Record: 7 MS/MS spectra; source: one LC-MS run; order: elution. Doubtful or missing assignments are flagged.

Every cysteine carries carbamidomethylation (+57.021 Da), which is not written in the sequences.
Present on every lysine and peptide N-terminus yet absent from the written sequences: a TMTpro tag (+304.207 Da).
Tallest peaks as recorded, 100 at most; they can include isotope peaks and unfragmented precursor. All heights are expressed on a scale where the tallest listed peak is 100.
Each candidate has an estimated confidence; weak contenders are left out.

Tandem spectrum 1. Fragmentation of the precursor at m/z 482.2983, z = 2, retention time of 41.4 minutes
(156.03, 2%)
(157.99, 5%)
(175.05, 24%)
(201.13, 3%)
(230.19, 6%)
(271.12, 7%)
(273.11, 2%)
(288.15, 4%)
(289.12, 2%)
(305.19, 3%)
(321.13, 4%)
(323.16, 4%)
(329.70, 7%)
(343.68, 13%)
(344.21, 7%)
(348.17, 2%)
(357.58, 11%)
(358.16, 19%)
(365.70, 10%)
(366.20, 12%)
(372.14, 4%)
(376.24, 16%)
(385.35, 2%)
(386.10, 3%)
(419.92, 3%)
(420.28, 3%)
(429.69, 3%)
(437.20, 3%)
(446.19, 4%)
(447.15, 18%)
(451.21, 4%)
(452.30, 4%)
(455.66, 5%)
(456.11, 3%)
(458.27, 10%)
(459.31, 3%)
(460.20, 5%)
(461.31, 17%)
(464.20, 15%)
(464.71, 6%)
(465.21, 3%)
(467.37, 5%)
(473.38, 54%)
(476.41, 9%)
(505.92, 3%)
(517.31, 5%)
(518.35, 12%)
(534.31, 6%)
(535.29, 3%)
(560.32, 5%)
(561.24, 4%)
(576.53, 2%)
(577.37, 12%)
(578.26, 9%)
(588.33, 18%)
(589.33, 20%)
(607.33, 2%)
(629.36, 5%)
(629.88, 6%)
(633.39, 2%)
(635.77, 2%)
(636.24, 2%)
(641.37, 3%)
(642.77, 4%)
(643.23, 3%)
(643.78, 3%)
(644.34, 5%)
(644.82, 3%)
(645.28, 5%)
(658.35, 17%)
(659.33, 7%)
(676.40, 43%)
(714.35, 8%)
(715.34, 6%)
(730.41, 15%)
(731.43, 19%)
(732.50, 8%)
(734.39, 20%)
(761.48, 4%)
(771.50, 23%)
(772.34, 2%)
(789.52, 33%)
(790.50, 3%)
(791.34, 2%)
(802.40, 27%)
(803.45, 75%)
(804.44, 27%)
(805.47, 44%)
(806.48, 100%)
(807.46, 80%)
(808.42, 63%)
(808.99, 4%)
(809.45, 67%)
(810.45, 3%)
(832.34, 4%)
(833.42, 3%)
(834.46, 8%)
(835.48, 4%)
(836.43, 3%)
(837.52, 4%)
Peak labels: 175.05 [y1 +R], 288.15 [y2 +L], 446.19 [y4 +AS], 517.31 [y5 +A], 588.33 [y6 +A], 376.24 [b1 +A], 447.15 [b2 +A], 518.35 [b3 +A], 589.33 [b4 +A], 676.40 [b5 +S], 789.52 [b6 +L], 271.12 [y2-NH3], 358.16 [y3-NH3], 658.35 [b5-H2O], 771.50 [b6-H2O], 348.17 [a1], 473.38 [precursor-H2O^2], 659.33 [b5-H2O iso1], 772.34 [b6-H2O iso1], 790.50 [b6 iso1]
ID: AAAASLR
Confidence: highly likely, 85%
Modifications: only the fixed ones
Matched intensity: 27%
Backbone bonds with an ion: 6 of 6
Order not shown by the fragments: none

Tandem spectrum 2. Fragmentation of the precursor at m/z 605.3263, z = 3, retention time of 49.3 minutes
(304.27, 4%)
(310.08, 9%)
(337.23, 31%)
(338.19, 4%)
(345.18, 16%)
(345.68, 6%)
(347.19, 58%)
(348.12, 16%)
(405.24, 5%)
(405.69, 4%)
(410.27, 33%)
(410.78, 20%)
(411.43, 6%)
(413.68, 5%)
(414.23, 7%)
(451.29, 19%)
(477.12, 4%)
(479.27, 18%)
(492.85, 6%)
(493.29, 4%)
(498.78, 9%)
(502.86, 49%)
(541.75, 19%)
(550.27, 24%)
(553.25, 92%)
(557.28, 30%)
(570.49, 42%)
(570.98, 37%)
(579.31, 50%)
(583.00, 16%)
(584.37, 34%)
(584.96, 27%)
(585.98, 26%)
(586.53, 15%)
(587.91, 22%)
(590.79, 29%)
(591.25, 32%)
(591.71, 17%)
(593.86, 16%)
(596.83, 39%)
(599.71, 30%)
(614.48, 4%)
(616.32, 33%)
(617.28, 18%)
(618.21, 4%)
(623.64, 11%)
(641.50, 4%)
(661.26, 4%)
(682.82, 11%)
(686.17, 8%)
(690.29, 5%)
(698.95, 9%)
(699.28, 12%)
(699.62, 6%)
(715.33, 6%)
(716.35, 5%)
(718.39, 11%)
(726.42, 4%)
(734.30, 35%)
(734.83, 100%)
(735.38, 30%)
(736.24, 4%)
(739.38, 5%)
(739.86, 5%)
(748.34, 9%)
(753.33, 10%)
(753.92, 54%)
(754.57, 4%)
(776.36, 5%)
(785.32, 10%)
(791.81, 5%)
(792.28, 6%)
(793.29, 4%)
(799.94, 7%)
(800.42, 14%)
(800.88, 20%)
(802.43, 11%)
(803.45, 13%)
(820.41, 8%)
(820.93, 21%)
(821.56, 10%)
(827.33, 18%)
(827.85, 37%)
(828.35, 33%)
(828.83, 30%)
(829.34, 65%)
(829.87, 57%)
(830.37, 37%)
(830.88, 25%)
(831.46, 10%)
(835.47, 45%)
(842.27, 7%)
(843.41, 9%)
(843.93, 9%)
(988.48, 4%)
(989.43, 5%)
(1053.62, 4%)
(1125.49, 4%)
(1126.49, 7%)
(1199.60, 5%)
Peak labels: 347.19 [y3 +TAR], 616.32 [y6 +PGD], 715.33 [y7 +V], 802.43 [y8 +S], 988.48 [y9 +W], 1125.49 [y10 +H], 345.18 [b3^2 +RVE], 550.27 [b6^2 +HWS], 734.83 [b10^2], 820.41 [b12^2 +TA], 590.79 [b7-H2O^2], 785.32 [b11^2 or y8-NH3]
ID: RVEHWSVPGDTAR
Confidence: about even, 55%

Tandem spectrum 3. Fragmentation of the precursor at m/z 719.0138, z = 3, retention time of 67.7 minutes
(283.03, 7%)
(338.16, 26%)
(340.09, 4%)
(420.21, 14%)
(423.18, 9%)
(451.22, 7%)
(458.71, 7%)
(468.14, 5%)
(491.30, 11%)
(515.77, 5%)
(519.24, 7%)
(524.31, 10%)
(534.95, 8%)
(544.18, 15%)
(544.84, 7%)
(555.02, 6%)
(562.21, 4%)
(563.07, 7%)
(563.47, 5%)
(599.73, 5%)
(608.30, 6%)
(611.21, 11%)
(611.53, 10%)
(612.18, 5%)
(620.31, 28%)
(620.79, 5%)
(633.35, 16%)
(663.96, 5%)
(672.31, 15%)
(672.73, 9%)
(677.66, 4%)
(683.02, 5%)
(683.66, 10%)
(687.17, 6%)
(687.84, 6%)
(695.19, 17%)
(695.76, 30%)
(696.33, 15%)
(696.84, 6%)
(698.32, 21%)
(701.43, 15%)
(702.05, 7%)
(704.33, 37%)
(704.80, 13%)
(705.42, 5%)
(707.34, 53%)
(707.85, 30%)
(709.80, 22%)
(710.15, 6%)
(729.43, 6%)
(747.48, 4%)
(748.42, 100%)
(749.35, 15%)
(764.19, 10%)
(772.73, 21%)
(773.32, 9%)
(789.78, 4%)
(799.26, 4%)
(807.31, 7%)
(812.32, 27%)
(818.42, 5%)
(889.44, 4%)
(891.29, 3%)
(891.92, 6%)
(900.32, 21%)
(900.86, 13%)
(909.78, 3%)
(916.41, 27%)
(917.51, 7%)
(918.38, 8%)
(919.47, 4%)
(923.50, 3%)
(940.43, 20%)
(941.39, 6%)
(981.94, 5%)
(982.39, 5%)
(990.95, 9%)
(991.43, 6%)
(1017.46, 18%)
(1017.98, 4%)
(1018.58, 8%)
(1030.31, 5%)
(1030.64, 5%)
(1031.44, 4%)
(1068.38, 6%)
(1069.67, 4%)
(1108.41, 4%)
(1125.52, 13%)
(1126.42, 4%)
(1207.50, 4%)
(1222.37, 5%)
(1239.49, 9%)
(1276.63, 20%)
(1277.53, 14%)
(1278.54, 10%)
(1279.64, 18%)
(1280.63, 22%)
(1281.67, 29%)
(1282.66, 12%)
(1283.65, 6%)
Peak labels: nothing assigned
ID: none found

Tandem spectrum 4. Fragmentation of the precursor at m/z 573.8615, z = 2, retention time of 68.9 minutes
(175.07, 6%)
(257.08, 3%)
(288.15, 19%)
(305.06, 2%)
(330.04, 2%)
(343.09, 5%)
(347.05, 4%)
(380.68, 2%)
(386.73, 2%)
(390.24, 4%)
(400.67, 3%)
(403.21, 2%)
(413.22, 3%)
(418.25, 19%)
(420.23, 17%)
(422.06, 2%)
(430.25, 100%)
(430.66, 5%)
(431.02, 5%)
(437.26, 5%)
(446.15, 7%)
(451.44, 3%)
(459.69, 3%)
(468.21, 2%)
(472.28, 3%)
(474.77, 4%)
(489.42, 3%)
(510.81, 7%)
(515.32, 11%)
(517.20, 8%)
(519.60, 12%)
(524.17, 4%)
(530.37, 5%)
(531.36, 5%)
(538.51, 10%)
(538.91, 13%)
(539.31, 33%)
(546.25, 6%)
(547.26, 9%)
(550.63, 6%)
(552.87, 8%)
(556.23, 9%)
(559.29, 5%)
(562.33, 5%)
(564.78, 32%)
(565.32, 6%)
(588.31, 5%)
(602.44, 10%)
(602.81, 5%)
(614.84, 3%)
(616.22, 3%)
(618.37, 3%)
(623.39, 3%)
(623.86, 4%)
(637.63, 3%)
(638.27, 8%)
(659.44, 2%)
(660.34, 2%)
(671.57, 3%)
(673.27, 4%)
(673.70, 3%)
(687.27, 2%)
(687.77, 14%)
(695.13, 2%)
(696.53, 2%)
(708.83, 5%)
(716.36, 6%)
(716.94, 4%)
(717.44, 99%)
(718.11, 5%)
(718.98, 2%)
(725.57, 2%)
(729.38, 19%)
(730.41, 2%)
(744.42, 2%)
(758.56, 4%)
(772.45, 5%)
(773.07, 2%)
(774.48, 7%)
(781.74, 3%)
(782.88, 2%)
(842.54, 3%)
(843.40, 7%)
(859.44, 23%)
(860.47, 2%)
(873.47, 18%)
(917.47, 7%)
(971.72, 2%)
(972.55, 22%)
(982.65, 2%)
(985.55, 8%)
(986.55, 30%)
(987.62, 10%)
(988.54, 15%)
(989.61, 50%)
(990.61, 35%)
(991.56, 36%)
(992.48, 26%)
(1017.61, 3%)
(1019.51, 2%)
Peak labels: 175.07 [y1 +R], 430.25 [y4 +GVV], 616.22 [y6 +AD], 729.38 [y7 +L], 418.25 [b1 +L], 531.36 [b2 +L], 602.44 [b3 +A], 717.44 [b4 +D], 774.48 [b5 +G], 873.47 [b6 +V], 972.55 [b7 +V], 257.08 [y2-NH3], 413.22 [y4-NH3], 390.24 [a1], 564.78 [precursor-H2O^2], 730.41 [y7 iso1]
ID: LLADGVVR
Confidence: highly likely, 90%
Modifications: only the fixed ones
Matched intensity: 36%
Backbone bonds with an ion: 7 of 7
Order not shown by the fragments: none

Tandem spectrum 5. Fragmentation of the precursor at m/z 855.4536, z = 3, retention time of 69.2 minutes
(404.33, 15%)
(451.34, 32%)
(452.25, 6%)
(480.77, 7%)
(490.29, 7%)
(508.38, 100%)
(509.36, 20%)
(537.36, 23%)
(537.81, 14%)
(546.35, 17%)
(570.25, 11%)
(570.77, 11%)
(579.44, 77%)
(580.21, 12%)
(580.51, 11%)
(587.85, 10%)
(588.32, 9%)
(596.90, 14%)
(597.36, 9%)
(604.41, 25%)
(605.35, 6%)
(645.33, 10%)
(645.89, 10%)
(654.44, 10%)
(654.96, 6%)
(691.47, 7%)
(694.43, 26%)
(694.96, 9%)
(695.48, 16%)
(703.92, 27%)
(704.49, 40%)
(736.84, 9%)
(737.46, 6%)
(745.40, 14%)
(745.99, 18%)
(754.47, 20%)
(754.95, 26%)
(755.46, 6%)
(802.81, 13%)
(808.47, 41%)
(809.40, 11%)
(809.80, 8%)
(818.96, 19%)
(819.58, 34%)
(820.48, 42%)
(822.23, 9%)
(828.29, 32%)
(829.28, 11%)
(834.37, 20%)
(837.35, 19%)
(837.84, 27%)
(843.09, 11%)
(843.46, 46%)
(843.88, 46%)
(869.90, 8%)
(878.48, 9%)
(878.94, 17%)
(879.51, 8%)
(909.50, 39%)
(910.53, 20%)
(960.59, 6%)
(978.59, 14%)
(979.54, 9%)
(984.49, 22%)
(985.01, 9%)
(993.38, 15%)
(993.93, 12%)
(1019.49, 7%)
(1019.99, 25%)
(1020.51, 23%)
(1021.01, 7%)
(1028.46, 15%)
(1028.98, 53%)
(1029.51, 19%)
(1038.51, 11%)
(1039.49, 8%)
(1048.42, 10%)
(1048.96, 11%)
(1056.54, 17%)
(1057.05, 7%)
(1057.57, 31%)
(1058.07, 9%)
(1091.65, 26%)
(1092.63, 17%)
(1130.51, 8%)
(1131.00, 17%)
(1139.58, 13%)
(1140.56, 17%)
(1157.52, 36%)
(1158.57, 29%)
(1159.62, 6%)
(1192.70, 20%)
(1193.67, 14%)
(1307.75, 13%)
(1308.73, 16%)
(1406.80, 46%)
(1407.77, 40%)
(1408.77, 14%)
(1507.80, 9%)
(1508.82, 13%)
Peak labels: nothing assigned
ID: unassigned

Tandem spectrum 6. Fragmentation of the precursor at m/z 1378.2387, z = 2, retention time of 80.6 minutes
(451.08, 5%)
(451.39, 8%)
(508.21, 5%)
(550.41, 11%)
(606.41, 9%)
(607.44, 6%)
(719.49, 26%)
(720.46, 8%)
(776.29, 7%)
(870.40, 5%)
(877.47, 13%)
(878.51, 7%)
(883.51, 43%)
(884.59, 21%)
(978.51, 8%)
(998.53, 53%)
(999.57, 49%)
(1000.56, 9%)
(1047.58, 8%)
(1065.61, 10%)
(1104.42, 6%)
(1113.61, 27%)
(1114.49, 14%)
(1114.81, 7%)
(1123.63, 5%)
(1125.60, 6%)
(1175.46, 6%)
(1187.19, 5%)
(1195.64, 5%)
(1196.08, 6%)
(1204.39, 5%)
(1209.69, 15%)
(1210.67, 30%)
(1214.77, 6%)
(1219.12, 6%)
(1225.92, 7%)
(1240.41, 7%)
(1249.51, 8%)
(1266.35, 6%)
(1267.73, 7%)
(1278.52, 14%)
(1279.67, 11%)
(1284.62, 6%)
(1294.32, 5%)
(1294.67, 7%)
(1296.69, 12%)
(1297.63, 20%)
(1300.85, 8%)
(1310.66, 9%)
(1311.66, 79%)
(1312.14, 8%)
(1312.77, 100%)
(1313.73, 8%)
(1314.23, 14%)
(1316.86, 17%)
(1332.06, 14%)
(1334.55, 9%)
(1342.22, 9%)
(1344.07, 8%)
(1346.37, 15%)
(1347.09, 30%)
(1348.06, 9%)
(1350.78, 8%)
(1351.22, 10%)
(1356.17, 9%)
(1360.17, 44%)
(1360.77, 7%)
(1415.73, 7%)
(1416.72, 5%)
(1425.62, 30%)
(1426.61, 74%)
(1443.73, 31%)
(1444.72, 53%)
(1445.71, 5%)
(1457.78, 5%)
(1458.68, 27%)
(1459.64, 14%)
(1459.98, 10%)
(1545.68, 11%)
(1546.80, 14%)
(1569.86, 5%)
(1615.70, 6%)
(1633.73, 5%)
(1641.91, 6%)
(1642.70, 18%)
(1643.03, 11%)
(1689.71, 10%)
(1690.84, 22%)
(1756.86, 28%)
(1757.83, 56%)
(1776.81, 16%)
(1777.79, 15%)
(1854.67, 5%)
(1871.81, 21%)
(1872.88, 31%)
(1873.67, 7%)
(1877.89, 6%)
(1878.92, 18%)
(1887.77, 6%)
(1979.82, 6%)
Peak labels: 451.39 [y1 +K], 1123.63 [y7], 1210.67 [y8 +S], 1642.70 [y12], 1113.61 [b7], 1545.68 [b11], 998.53 [b6-H2O], 1877.89 [a15], 1114.49 [b7 iso1]
ID: LPWSVEPLDGFSDTGGWRK
Confidence: about even, 50%

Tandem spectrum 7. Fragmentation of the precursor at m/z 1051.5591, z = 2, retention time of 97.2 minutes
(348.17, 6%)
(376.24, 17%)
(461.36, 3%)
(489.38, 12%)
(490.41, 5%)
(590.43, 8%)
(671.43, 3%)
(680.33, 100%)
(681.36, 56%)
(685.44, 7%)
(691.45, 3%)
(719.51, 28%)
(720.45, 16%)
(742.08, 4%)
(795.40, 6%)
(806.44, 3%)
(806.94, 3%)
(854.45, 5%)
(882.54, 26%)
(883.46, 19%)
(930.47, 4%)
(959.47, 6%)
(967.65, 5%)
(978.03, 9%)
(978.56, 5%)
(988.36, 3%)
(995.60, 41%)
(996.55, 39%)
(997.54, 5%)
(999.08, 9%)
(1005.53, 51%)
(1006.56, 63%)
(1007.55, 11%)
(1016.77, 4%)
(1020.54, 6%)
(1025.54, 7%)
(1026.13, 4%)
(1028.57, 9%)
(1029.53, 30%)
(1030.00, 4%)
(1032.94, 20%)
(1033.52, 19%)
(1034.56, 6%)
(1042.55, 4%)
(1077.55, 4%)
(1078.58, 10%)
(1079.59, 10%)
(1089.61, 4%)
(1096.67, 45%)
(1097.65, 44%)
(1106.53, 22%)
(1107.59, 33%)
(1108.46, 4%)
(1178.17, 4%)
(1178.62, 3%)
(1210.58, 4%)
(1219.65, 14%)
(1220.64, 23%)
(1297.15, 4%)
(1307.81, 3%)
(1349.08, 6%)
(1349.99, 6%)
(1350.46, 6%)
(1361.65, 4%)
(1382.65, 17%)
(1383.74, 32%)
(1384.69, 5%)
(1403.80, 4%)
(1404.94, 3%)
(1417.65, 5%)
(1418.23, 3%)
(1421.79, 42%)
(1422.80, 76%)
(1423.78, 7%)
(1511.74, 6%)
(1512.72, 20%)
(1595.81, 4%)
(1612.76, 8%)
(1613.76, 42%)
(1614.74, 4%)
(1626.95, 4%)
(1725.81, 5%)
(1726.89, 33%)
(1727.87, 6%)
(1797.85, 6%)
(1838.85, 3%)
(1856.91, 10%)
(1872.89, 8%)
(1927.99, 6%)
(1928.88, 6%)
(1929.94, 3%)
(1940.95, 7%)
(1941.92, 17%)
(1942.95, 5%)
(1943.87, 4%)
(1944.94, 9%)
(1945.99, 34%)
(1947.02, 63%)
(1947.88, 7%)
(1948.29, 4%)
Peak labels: nothing assigned
ID: unknown

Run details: The sample was sourced from Streptomyces formicae. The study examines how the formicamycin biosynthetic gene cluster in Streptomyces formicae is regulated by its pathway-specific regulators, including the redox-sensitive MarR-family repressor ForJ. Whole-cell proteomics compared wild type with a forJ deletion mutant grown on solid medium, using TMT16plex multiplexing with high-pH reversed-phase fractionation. Experimental condition: material: whole-cell biomass; medium: SFM agar; time: 5 days growth. The protease used was trypsin. Spectra were acquired by CID fragmentation; the instrument was Orbitrap Eclipse. Fragments were measured at unit resolution, so match them within 0.5 m/z.